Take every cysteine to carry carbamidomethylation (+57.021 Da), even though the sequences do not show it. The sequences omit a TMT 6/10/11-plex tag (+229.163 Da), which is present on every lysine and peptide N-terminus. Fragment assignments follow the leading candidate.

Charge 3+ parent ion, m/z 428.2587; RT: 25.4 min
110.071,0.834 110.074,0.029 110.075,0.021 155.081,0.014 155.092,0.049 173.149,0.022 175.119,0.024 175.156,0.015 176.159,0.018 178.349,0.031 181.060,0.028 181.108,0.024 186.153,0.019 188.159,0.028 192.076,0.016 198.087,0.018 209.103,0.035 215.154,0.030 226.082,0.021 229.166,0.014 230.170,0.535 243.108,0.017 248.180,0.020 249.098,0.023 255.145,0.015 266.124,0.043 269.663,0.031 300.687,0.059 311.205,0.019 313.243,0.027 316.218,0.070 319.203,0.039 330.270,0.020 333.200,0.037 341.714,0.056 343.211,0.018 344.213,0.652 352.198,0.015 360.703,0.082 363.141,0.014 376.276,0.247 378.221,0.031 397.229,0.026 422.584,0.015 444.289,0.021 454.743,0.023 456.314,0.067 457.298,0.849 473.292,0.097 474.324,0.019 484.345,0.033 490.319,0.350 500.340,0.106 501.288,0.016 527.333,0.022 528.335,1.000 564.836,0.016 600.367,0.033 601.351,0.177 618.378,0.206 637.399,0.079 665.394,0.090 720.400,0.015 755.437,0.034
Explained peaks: 376.276 -> y1, 490.319 -> y2, 618.378 -> y3, 755.437 -> y4, 378.221 -> y4++, 344.213 -> b1, 457.298 -> b2, 528.335 -> b3, 665.394 -> b4, 333.200 -> b4++, 397.229 -> b5++, 473.292 -> y2-NH3, 600.367 -> y3-H2O, 601.351 -> y3-NH3, 316.218 -> a1, 500.340 -> a3, 637.399 -> a4, 422.584 -> parent-NH3+++, 181.108 -> int(AH-CO), 209.103 -> int(AH), 243.108 -> int(QN), 266.124 -> int(HQ), 110.071 -> imm H, 230.170 -> cleaved tag
Putative IDs:
1. NIAHQNK	0.99
Mods: only the fixed ones
Explained intensity: 84%
Protein match: Protein deacetylase HDAC6 (HDAC6, Q9UBN7)
Species: Homo sapiens
Observed mass: 1281.754 Da

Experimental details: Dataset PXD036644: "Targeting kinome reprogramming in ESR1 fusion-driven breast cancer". The study's record names Homo sapiens and Mus musculus. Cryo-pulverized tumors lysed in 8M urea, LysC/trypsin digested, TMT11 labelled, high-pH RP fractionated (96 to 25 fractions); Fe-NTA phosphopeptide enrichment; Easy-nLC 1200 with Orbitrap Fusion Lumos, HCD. The sample: material: patient-derived xenograft tumor; clinical group: ER-positive breast cancer; fraction: 04. Proteins were digested with trypsin. MS2 fragmentation method: HCD.